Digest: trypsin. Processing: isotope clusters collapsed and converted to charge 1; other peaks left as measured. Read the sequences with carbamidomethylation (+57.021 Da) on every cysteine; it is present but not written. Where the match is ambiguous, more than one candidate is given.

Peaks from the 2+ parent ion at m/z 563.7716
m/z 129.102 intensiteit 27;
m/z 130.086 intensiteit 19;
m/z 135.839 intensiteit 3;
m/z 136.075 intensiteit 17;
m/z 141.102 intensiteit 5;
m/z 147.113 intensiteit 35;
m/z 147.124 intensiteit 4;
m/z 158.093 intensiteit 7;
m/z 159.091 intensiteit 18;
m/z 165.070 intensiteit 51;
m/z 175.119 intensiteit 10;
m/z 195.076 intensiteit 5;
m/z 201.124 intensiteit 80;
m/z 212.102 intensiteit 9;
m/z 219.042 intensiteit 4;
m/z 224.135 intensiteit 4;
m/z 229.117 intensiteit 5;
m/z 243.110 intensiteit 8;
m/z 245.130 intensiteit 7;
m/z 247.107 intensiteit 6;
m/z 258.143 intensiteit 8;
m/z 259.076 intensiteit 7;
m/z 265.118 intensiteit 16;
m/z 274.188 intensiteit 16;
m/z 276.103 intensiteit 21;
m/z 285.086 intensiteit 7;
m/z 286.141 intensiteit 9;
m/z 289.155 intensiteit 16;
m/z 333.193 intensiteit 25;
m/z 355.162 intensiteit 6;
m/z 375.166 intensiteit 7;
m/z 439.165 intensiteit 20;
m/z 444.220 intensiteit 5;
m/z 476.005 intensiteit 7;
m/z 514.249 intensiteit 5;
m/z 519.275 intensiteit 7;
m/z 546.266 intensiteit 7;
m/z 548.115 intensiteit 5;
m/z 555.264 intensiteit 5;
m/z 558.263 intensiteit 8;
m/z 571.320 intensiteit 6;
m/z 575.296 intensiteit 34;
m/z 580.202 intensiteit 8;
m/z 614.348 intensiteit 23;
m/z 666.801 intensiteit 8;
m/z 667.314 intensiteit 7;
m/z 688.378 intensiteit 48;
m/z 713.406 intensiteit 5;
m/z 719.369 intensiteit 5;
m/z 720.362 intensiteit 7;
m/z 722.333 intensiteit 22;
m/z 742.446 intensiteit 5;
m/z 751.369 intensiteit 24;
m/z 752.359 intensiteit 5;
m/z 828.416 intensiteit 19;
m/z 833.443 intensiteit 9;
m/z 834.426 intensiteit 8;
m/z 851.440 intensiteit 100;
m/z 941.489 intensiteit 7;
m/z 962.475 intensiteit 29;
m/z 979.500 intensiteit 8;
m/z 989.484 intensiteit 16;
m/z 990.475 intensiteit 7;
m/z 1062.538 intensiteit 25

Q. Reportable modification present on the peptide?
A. Yes, it carries oxidation on M1.

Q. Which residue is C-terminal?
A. Lysine (K)

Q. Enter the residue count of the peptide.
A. Its length is 8 residues.

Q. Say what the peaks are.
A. 147.113 is y1; 333.193 is y2; 575.296 is y4; 688.378 is y5; 851.440 is y6; 979.500 is y7; 276.103 is b2; 439.165 is b3; 129.102 is y1-H2O; 130.086 is y1-NH3; 444.220 is y3-NH3; 558.263 is y4-NH3; 962.475 is y7-NH3; 212.102 is b2-CH4SO; 259.076 is b2-NH3; 375.166 is b3-CH4SO; 555.264 is parent-NH3^2; 243.110 is int. NQ; 136.075 is imm. Y; 159.091 is imm. W

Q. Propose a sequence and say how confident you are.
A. M(+15.99)QYLNQWK
Chance of being right: 0.99

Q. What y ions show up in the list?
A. y1, y2, y4, y5, y6 and y7.

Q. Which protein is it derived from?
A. Nucleoporin SEH1 (LOC118266048, A0A9R0CZR9, Spodoptera frugiperda), residues 332 to 339; the same sequence is also encoded elsewhere (other genes: 1).

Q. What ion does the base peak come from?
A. m/z 851.440 is identified as y6, representing the last 6 residues (YLNQWK), charge 1+.

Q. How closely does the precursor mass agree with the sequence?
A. Calculation gives m/z 563.7711, hence an error of +0.8 ppm.